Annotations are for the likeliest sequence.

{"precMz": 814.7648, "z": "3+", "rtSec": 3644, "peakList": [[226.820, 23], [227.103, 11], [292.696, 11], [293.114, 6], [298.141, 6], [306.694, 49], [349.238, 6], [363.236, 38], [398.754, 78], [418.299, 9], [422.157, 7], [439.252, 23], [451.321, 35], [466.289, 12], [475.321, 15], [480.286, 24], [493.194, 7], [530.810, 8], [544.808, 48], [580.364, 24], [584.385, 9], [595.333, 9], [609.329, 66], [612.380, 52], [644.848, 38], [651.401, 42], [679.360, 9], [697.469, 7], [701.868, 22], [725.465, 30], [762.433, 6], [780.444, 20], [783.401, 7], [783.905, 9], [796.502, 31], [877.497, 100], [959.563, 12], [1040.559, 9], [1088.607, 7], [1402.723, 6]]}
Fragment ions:
* 227.103 = internal-PE
* 293.114 = internal-YE
* 298.141 = internal-PEA
* 306.694 = b3++
* 363.236 = b4++
* 398.754 = b5++
* 418.299 = b1
* 422.157 = internal-YEE
* 439.252 = y5++
* 451.321 = y1
* 475.321 = b2
* 480.286 = b6++
* 493.194 = internal-AYEE
* 544.808 = b7++
* 580.364 = y2
* 584.385 = a3
* 609.329 = b8++
* 612.380 = b3
* 644.848 = b9++
* 651.401 = y3
* 697.469 = a4
* 701.868 = b10++
* 725.465 = b4
* 762.433 = y4-H2O
* 780.444 = y4
* 783.401 = b11++
* 783.905 = b11++ M+1
* 796.502 = b5
* 877.497 = y5
* 959.563 = b6
* 1040.559 = y6
* 1088.607 = b7
* 1402.723 = b10
Candidates:
1) [+304.2071]-IGHIAYEEANYPEAEK[+304.2071]	99%
PTMs: a TMTpro tag on the N-terminus and a TMTpro tag on K16
Chemical formula: C98[13C]14H170N22[15N]4O34
Theoretical neutral mass: 2441.2724 Da
Share of listed intensity explained: 92%
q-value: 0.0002
Source protein: Adventurous gliding motility protein U (agmU, Q6MMZ1)
Residues: 520-535
Observed mass: 2441.273 Da

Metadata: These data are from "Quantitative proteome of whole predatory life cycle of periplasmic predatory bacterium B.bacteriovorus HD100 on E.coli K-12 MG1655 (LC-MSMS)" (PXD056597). The biological source of the sample is Bdellovibrio bacteriovorus HD100. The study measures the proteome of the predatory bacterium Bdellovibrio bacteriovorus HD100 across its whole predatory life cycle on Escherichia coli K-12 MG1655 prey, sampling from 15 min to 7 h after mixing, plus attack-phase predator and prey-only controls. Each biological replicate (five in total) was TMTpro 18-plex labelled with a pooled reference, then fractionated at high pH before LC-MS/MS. Experimental condition: strain: HD100 and K-12 MG1655; material: cell pellet; genotype: wild type; medium: Ca/HEPES buffer. Proteolysis: trypsin. MS instrument: Orbitrap Fusion Lumos.